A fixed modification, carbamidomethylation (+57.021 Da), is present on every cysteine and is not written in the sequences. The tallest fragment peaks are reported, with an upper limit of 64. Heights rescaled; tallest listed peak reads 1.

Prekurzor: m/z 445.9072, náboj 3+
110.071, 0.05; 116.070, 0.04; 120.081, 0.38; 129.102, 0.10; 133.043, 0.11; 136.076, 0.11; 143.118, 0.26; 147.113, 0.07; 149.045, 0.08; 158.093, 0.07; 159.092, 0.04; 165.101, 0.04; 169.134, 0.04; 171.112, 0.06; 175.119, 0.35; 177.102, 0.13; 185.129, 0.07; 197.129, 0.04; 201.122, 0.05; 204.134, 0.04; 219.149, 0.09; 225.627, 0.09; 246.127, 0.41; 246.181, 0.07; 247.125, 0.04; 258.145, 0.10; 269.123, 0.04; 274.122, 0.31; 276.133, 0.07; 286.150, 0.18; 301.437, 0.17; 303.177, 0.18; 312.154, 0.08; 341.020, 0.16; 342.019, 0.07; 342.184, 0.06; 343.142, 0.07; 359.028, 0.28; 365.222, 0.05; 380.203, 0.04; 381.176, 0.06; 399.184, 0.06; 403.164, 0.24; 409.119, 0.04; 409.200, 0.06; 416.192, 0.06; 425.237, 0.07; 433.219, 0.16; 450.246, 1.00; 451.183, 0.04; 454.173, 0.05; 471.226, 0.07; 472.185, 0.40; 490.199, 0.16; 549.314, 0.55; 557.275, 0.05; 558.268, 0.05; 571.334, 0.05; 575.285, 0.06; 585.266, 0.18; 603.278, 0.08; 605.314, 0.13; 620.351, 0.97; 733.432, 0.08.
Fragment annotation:
ion	m/z
y1	175.119
y2	303.177
y3	450.246
y3²⁺	225.627
y4	549.314
y5	620.351
y6	733.432
b2	274.122
b3	403.164
b4	490.199
b5	603.278
y1-NH3	158.093
y2-NH3	286.150
y3-NH3	433.219
b4-H2O	472.185
b5-H2O	585.266
a1	133.043
a2	246.127
a5	575.285
int. AV-CO	143.118
int. AV	171.112
int. IA	185.129
int. SL	201.122
int. FQ	276.133
imm. F	120.081
Peptide candidates:
1. CIESLIAVFQR [very high, 99%]
PTMs: only the fixed ones; Precursor mass error: -1.4 ppm; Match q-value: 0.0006; Protein's organism: Equus caballus; Observed mass: 1334.700 Da

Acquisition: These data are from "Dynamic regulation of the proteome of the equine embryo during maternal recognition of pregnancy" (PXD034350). The sample originates from Equus caballus. The sample: material: embryo (conceptus). Digest: trypsin. The measurements used Q Exactive HF as the mass spectrometer and HCD for fragmentation.